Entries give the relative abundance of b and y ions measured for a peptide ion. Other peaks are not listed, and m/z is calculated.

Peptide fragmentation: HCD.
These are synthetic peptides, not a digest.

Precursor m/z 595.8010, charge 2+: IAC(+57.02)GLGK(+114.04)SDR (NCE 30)
175.119[110] [y1]
185.128[250] [b2]
290.146[30] [y2]
345.159[160] [b3]
377.178[190] [y3]
395.214[40] [y6^2+]
402.181[150] [b4]
423.725[40] [y7^2+]
503.740[999] [y8^2+]
515.265[40] [b5]
539.259[430] [y9^2+]
619.316[140] [y4]
676.337[849] [y5]
789.421[250] [y6]
814.424[30] [b7]
846.443[829] [y7]
1006.473[689] [y8]
1016.483[20] [b9]
1077.511[310] [y9]

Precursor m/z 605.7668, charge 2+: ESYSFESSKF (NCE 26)
166.086[430] [y1]
217.082[240] [b2]
294.181[210] [y2]
372.682[50] [y6^2+]
380.145[70] [b3]
381.213[220] [y3]
416.198[50] [y7^2+]
467.177[60] [b4]
468.245[709] [y4]
497.729[210] [y8^2+]
541.245[20] [y9^2+]
597.288[959] [y5]
614.246[30] [b5]
743.288[30] [b6]
744.356[869] [y6]
831.388[999] [y7]
917.352[10] [b8]
994.452[440] [y8]
1081.484[90] [y9]

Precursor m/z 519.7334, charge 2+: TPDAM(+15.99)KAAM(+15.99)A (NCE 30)
199.108[170] [b2]
237.090[130] [y2]
308.127[50] [y3]
314.135[100] [b3]
366.173[20] [b7^2+]
385.172[60] [b4]
401.692[30] [b8^2+]
420.683[20] [y8^2+]
469.210[999] [y9^2+]
475.210[90] [b9^2+]
507.260[60] [y5]
532.207[30] [b5]
654.295[80] [y6]
725.332[110] [y7]
731.339[40] [b7]
802.376[90] [b8]
840.359[220] [y8]
937.412[40] [y9]

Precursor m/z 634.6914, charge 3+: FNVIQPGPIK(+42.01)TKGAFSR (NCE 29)
175.119[20] [y1]
262.119[420] [b2]
333.190[20] [y6^2+]
361.187[250] [b3]
409.219[10] [y3]
468.767[20] [y8^2+]
474.271[40] [b4]
537.278[40] [y5]
573.835[90] [y10^2+]
602.346[130] [y11^2+]
650.872[999] [y12^2+]
665.373[20] [y6]
714.902[60] [y13^2+]
766.421[60] [y7]
771.444[80] [y14^2+]
820.978[40] [y15^2+]
936.526[50] [y8]
1146.663[10] [y10]
1203.684[20] [y11]
1300.737[70] [y12]

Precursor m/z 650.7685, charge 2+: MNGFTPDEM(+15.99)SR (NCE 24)
246.091[180] [b2]
303.112[140] [b3]
375.658[50] [y6^2+]
409.186[10] [y3]
426.182[30] [y7^2+]
450.181[70] [b4]
528.227[20] [y9^2+]
538.229[40] [y4]
551.228[90] [b5]
585.248[40] [y10^2+]
653.256[20] [y5]
750.309[999] [y6]
851.356[460] [y7]
998.425[100] [y8]
1055.446[270] [y9]
1169.489[50] [y10]